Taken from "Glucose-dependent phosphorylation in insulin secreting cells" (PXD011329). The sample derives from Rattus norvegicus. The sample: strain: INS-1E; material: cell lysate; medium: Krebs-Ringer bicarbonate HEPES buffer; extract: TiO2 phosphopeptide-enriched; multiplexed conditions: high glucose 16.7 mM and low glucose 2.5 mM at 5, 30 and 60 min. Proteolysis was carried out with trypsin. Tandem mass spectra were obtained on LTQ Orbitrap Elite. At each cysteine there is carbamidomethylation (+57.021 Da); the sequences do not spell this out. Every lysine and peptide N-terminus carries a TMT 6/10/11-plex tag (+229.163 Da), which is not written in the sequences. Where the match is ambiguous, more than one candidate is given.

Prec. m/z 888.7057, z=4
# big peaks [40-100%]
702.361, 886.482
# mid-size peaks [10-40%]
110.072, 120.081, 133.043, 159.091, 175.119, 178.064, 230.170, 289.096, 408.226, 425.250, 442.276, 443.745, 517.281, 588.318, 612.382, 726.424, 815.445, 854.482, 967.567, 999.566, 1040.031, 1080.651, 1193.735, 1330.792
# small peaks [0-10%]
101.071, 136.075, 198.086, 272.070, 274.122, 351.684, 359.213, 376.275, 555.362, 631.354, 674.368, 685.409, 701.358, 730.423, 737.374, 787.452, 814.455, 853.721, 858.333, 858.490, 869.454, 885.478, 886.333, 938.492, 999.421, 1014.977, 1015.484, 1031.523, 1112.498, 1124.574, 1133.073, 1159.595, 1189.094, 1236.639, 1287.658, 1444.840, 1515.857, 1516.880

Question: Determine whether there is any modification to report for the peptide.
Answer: Negative.

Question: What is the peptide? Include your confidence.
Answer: ETGANLAICQWGFDDEANHLLLQNGLPAVR
Match confidence: confident, 99%

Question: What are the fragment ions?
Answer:
175.119 y1
442.276 y4
555.362 y5
612.382 y6
726.424 y7
854.482 y8
967.567 y9
1080.651 y10
1193.735 y11
1330.792 y12
1444.840 y13
1040.031 y19²⁺
1133.073 y20²⁺
1031.523 y28³⁺
359.213 b1
517.281 b3
588.318 b4
702.361 b5
815.445 b6
886.482 b7
999.566 b8
1159.595 b9
1287.658 b10
425.250 y4-NH3
814.455 y15-NH3²⁺
869.454 b7-NH3
674.368 a5
787.452 a6
858.490 a7
274.122 internal IC
289.096 internal CQ
101.071 imm Q
110.072 imm H
120.081 imm F
133.043 imm C(cam)
159.091 imm W
230.170 tag ion

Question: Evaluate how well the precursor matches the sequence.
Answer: Using the theoretical m/z of 888.7030, one obtains an error of +3.0 ppm.

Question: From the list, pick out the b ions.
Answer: b1, b3, b4, b5, b6, b7, b8, b9 and b10.

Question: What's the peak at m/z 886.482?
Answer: m/z 886.482 = b7; the first 7 residues (ETGANLA), charge 1+.

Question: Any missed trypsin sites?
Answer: No missed cleavages.